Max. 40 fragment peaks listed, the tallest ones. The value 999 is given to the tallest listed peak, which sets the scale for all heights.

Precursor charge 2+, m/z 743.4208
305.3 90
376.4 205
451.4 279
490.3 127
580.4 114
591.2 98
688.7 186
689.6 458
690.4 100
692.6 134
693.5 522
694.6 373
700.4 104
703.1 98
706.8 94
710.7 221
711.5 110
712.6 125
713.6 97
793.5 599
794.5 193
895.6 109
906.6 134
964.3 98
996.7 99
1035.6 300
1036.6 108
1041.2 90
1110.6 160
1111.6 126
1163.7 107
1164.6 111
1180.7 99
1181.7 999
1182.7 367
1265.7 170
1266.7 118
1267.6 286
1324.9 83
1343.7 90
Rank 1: (+304.21)-ANTSDLEK(+304.21)
Probability: 99%
Could also be: none close
Modifications: an iTRAQ 8-plex tag on the N-terminus and an iTRAQ 8-plex tag on K8 | Theoretical neutral mass: 1484.8296 Da | Precursor mass error: -1.7 ppm | Intensity explained: 39% | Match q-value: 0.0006 | Protein: E3 SUMO-protein ligase RanBP2 (Ranbp2, A0A8I5YC36) | Location: 1866-1873 | Precursor neutral mass: 1484.827 Da | Residues the ladder does not order: S4-D5
Ions assigned: 793.5 [b5]; 693.5 [y3]; 1035.6 [b7]; 451.4 [y1]; 376.4 [b1]; 794.5 [b5 isotope]; 1110.6 [y7]; 906.6 [b6]; 490.3 [b2]; 1111.6 [y7 isotope]; 580.4 [y2]; 895.6 [y5]; 1036.6 [b7 isotope]; 996.7 [y6]

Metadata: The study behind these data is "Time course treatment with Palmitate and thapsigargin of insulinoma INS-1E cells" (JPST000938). The biological material was derived from Rattus rattus. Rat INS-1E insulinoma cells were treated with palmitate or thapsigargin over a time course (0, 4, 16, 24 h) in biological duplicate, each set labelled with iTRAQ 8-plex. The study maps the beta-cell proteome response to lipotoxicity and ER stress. The proteins were cleaved with trypsin. Setup: LTQ Orbitrap Velos, CID. Fragment m/z values are accurate only to about 0.5.